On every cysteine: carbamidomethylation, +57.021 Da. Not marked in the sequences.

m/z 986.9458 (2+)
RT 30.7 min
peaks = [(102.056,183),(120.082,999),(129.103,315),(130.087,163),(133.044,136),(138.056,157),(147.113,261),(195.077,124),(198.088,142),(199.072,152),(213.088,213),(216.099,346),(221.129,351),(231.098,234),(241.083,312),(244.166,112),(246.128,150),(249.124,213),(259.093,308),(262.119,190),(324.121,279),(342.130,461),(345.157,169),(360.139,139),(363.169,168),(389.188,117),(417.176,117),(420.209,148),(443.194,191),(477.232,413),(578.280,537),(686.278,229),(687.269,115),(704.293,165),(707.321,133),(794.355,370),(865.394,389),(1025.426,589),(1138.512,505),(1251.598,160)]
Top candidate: EETFNTLLCASETGGSEK, firm, 99%
Precursor error: +2.0 ppm
Cleavages seen: 12 of 17
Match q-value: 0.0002
Ions assigned: {"147.113": "y1", "420.209": "y4", "477.232": "y5", "578.280": "y6", "707.321": "y7", "794.355": "y8", "865.394": "y9", "1025.426": "y10", "1138.512": "y11", "1251.598": "y12", "259.093": "b2", "360.139": "b3", "129.103": "y1-H2O", "130.087": "y1-NH3", "241.083": "b2-H2O", "342.130": "b3-H2O", "704.293": "b6-H2O", "102.056": "a1", "231.098": "a2", "198.088": "int. NT-H2O", "216.099": "int. NT", "221.129": "int. TF-CO", "249.124": "int. TF", "262.119": "int. FN", "345.157": "int. TFN-H2O", "363.169": "int. TFN", "120.082": "imm F", "133.044": "imm C(cam)"}

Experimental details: The protease here was trypsin. MS instrument: Q Exactive | fragmentation: HCD.